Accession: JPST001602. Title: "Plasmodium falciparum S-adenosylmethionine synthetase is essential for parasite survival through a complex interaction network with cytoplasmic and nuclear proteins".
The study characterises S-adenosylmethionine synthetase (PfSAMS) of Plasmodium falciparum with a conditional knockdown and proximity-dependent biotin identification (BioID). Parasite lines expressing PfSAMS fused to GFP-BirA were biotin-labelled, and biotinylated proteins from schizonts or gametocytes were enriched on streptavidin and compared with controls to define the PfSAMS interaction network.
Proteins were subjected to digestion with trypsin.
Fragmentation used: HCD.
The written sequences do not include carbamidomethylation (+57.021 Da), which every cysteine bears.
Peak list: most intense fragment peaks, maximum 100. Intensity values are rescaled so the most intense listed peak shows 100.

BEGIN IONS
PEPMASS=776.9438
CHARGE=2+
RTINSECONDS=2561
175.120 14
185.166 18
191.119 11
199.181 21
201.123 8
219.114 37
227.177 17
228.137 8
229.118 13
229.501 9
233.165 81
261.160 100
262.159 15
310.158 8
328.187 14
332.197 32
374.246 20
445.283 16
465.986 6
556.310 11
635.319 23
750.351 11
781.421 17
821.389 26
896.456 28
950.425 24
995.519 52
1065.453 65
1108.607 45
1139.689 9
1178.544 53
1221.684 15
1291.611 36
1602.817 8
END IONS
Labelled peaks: 175.12: y(1); 191.12: a(2); 219.11: b(2); 328.19: int. IVD; 332.20: b(3); 445.28: b(4); 781.42: y(7); 896.46: y(8); 995.52: y(9); 1108.61: y(10); 1221.68: y(11)
Rank 1: FALLIVDSATALYR
Assignment confidence: high
Theoretical neutral mass: 1551.8661 Da | Mass error: +4.5 ppm | Share of listed intensity explained: 32% | Backbone bonds with an ion: 7 of 13 | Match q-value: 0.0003 | Stretches of unproven order: F1-A2, S8-Y13
Probable second peptide in the scan: LFILDEADEMLSR (2+), giving 261.16: b(2); 374.25: b(3); 635.32: y(5); 750.35: y(6); 821.39: y(7); 950.43: y(8); 1065.45: y(9); 1178.54: y(10)